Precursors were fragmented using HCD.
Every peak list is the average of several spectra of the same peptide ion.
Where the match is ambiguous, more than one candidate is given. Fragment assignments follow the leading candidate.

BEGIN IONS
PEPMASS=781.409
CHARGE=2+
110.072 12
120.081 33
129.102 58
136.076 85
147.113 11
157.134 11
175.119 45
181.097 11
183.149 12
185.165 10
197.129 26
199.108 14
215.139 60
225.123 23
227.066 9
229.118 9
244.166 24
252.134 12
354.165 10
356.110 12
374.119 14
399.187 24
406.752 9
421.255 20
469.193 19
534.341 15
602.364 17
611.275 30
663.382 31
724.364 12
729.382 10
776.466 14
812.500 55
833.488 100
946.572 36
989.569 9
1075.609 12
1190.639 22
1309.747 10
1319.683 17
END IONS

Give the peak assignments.
F immonium 120.081; y1 175.119; a2 215.139; b2-H2O 225.123; b3-H2O 354.165; internal EDE-H2O 356.110; internal EDE 374.119; y3 421.255; b4-H2O 469.193; y4 534.341; y5 663.382; y6 776.466; y7 833.488; y8 946.572; y9 1075.609; y10 1190.639; y11 1319.683

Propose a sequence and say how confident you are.
ELEDELGIEIFVR (very high, 99%)

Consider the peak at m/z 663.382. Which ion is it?
That peak, m/z 663.382, is y5: the last 5 residues (EIFVR), charge 1+.

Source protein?
HTH-type transcriptional regulator cbl (cbl, Q47083), residues 39 to 51.

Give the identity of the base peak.
The peak at m/z 833.488 belongs to y7, i.e. the last 7 residues (GIEIFVR), charge 1+.